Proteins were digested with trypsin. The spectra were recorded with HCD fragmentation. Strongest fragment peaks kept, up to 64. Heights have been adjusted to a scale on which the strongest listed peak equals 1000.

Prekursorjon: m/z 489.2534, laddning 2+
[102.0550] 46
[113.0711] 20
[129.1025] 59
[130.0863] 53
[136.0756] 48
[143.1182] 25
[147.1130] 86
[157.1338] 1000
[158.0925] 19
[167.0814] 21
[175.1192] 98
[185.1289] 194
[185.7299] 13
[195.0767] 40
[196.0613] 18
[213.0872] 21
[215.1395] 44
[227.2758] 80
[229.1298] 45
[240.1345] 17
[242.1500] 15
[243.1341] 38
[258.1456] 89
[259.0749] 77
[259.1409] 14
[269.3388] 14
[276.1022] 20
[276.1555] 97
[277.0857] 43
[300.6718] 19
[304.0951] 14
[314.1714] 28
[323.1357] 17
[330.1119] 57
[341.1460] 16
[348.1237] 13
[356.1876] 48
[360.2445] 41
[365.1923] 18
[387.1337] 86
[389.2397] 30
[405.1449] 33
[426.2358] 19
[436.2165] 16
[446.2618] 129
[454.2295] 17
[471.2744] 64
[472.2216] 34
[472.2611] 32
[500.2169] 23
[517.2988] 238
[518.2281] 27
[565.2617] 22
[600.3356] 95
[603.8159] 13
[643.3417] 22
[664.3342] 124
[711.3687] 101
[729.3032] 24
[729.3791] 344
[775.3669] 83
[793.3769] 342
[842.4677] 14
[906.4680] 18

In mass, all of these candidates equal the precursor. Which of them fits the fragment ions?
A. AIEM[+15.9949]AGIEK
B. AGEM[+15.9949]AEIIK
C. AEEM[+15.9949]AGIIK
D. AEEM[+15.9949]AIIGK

AIEM[+15.9949]AGIEK, option A.

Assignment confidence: firm
Explained peaks: {"Imm-E": 102.0550, "y(1)-H2O": 129.1025, "y(1)-NH3": 130.0863, "y(1)": 147.1130, "a(2)": 157.1338, "b(2)": 185.1289, "internal IE-CO": 215.1395, "internal AGI": 242.1500, "internal IE": 243.1341, "y(2)-H2O": 258.1456, "internal EM[+15.9949]-H2O": 259.0749, "internal M[+15.9949]AG": 276.1022, "y(2)": 276.1555, "internal EM[+15.9949]": 277.0857, "b(3)": 314.1714, "internal EM[+15.9949]A-H2O": 330.1119, "internal EM[+15.9949]A": 348.1237, "y(3)": 389.2397, "internal EM[+15.9949]AG": 405.1449, "y(4)": 446.2618, "y(5)": 517.2988, "y(6)-CH4SO": 600.3356, "y(6)": 664.3342, "y(7)-CH4SO": 729.3791, "y(7)-H2O": 775.3669, "y(7)": 793.3769, "y(8)-CH4SO": 842.4677, "y(8)": 906.4680}